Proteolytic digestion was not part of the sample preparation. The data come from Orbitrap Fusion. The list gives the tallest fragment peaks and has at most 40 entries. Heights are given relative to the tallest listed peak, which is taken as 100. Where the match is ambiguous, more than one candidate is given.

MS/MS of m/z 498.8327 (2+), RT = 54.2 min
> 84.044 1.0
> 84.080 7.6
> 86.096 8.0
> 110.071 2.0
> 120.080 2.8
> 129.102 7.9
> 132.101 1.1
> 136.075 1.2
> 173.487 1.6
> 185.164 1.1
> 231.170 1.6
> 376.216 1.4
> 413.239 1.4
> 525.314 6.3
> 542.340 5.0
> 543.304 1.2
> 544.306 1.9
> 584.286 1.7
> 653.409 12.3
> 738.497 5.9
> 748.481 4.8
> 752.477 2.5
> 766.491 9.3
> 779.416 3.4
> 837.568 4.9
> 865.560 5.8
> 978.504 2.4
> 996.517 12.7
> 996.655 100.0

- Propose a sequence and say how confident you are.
  RLSPAKIVL
Match probability: 0.99

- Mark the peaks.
  y1 +L (132.101); y2 +V (231.170); b5 (525.314); b6 +K (653.409); b7 +I (766.491); b8 +V (865.560); b7-H2O (748.481); a7 (738.497); a8 (837.568); p (996.655); immonium K-NH3 (84.080); immonium L/I (86.096)

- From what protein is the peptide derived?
  Histone-lysine N-methyltransferase, H3 lysine-79 specific (DOT1L, Q8TEK3), residues 773 to 781.

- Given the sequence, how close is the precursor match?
  Since the calculated m/z is 498.8319, the error works out to +1.7 ppm.